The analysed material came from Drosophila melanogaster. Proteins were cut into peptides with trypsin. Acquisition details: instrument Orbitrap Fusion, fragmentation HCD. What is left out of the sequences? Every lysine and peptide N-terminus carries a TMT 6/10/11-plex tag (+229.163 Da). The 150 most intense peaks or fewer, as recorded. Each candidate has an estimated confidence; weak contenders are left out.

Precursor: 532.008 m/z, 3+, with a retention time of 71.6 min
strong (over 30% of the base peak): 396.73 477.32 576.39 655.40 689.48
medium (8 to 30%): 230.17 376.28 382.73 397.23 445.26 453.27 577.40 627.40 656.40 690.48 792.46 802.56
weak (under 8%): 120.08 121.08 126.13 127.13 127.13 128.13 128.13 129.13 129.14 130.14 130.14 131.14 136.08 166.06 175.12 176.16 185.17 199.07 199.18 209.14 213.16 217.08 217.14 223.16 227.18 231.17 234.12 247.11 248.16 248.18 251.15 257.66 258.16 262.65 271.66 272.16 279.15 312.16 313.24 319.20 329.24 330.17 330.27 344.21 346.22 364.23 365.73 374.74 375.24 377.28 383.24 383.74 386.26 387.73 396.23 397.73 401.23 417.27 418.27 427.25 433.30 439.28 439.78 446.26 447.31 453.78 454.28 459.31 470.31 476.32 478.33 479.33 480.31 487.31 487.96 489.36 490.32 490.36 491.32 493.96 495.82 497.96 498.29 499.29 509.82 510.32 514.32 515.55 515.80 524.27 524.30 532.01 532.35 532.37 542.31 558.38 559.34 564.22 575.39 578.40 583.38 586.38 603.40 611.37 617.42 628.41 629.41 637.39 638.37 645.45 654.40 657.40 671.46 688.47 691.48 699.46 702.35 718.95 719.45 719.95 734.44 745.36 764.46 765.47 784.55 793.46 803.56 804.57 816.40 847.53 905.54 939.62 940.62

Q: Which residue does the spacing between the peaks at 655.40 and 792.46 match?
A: Here the gap is 137.06, a match for histidine (H) with its residue mass of 137.06.

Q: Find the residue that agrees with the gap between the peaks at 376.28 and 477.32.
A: For a gap of 101.04, the match is threonine (T), with residue mass 101.05.

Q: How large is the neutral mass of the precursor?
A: 1593.002 Da. Working: subtract the proton mass 1.00728 from the m/z, then multiply by 3.

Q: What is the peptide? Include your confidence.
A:
- NTPLHILVTK	0.99

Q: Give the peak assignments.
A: 126.13: tag reporter | 127.13: tag reporter | 127.13: tag reporter | 128.13: tag reporter | 128.13: tag reporter | 129.13: tag reporter | 129.14: tag reporter | 130.14: tag reporter | 130.14: tag reporter | 131.14: tag reporter | 185.17: LV-28 internal | 199.18: IL-28 internal | 213.16: LV internal | 223.16: LH-28 internal | 227.18: IL internal | 230.17: intact tag | 231.17: intact tag M+1 | 251.15: LH internal | 344.21: b1 | 364.23: LHI internal | 376.28: y1 | 377.28: y1 M+1 | 387.73: b5-18(2+) | 396.73: b5(2+) | 397.23: b5(2+) M+1 | 397.73: b5(2+) M+2 | 417.27: a2 | 418.27: a2 M+1 | 427.25: b2-18 | 445.26: b2 | 446.26: b2 M+1 | 453.27: b6(2+) | 453.78: b6(2+) M+1 | 454.28: b6(2+) M+2 | 459.31: y2-18 | 470.31: y6(2+) | 477.32: y2 | 478.33: y2 M+1 | 479.33: y2 M+2 | 509.82: b7(2+) | 510.32: b7(2+) M+1 | 514.32: a3 | 524.30: b3-18 | 532.01: precursor(3+) | 532.35: precursor(3+) M+1 | 542.31: b3 | 558.38: y3-18 | 576.39: y3 | 577.40: y3 M+1 | 578.40: y3 M+2 | 627.40: a4 | 628.41: a4 M+1 | 629.41: a4 M+2 | 637.39: b4-18 | 638.37: b4-17 | 655.40: b4 | 656.40: b4 M+1 | 657.40: b4 M+2 | 671.46: y4-18 | 689.48: y4 | 690.48: y4 M+1 | 691.48: y4 M+2 | 764.46: a5 | 765.47: a5 M+1 | 784.55: y5-18 | 792.46: b5 | 793.46: b5 M+1 | 802.56: y5 | 803.56: y5 M+1 | 804.57: y5 M+2 | 905.54: b6 | 939.62: y6 | 940.62: y6 M+1